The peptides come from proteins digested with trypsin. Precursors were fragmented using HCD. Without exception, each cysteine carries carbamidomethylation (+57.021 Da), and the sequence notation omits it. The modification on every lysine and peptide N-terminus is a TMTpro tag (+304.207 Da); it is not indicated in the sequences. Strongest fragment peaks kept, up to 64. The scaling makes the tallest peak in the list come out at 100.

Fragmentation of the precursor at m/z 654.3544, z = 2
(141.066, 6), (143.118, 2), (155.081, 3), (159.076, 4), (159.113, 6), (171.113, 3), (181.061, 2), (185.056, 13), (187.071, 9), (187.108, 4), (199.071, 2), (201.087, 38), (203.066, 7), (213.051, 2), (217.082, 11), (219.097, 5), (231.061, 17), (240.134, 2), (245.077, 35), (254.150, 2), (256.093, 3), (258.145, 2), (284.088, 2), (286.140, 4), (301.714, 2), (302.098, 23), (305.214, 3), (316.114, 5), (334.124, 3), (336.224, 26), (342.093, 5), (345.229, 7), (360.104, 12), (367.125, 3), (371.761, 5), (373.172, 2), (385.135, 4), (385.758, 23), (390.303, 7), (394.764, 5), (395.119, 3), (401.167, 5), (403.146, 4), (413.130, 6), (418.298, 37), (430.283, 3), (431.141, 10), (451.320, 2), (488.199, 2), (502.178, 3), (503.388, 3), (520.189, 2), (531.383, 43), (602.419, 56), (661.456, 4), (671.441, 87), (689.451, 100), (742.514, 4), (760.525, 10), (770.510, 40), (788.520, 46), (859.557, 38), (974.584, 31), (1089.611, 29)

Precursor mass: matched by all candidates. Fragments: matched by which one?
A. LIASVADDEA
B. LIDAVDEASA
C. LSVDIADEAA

Answer: A
Matched fragment ions of the b and y series: 11 for A, 2 for B and 1 for C.

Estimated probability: 99%
What each peak is:
141.066	int(AS-H2O)
143.118	int(VA-CO)
159.076	int(AS)
159.113	int(SV-CO)
171.113	int(VA)
187.071	int(AD)
187.108	int(SV)
201.087	y2-H2O
203.066	int(DD-CO)
217.082	int(DE-CO)
219.097	y2
231.061	int(DD)
240.134	int(ASV-H2O)
245.077	int(DE)
258.145	int(ASV)
286.140	int(VAD)
302.098	int(ADD)
305.214	whole tag
316.114	y3-H2O
334.124	y3
342.093	int(DDE-H2O)
360.104	int(DDE)
373.172	int(SVAD)
390.303	a1
401.167	int(VADD)
418.298	b1
431.141	y4-H2O
502.178	y5-H2O
503.388	a2
520.189	y5
531.383	b2
602.419	b3
661.456	a4
671.441	b4-H2O
689.451	b4
760.525	a5
770.510	b5-H2O
788.520	b5
859.557	b6
974.584	b7
1089.611	b8